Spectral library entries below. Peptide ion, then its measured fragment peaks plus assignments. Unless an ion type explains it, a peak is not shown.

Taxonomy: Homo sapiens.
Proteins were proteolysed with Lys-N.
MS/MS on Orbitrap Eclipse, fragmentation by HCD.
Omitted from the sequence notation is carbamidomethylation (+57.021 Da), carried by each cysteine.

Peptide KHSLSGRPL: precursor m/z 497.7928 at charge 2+
[225.098, 8] HS internal,[229.154, 5] y2,[266.161, 12] b2
[424.740, 28] y8-H2O(2+),[433.745, 61] y8(2+),[488.787, 15] parent-H2O(2+)
[529.311, 10] y5,[642.395, 23] y6,[711.418, 7] y7-H2O
[729.423, 100] y7,[866.485, 23] y8
Confidence in the match: almost certain